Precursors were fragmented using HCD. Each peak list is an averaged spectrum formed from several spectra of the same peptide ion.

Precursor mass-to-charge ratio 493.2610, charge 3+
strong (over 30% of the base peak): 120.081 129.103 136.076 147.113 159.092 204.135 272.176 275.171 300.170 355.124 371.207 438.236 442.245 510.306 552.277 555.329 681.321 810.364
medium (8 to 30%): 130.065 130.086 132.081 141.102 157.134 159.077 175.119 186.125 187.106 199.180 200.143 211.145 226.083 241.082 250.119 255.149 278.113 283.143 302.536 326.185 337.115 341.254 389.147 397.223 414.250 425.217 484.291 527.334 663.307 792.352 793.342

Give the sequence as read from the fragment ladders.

A neutral mass of 1476.761 Da follows from the precursor at m/z 493.2610 with charge 3+.

Stepping through the y ions from the C-terminus, beginning from water plus a proton (19.018):
y1 147.113: +128.095 = K
y2 204.135: +57.022 = G
y3 275.171: +71.036 = A
y4 438.236: +163.065 = Y
y5 552.277: +114.041 = N
y6 681.321: +129.044 = E
y7 810.364: +129.043 = E
From the final y ion to the whole peptide (MH+): 667.40 = unidentified residues

With a proton (1.007) as the starting point, the b ladder from the N-terminus reads:
b2 300.170: +299.163 = a mass that would fit L/I + W
b3 371.207: +71.037 = A
b4 442.245: +71.038 = A
b5 555.329: +113.084 = L/I

From b 555.329, y 810.364 and the neutral mass: 113.08 = L/I

These steps get as far as {299.163}AALLEENYAGK, leaving the gaps open. L stands for leucine or isoleucine, which have the same mass.

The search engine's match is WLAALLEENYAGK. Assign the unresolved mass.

The gap of 299.163 is WL, calculated 299.163.
Whole peptide: calculated 1476.761 Da, measured 1476.761.

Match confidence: 99%
Ions assigned: y1-H2O = 129.103, y1-NH3 = 130.086, imm(Y) = 136.076, y1 = 147.113, imm(W) = 159.092, y2-H2O = 186.125, y2-NH3 = 187.106, y2 = 204.135, int NY-CO = 250.119, a2 = 272.176, y3 = 275.171, int NY = 278.113, b2 = 300.170, b3 = 371.207, a4 = 414.250, y4 = 438.236, b4 = 442.245, a5 = 527.334, y5 = 552.277, b5 = 555.329, y6-H2O = 663.307, y6 = 681.321, y7-H2O = 792.352, y7-NH3 = 793.342, y7 = 810.364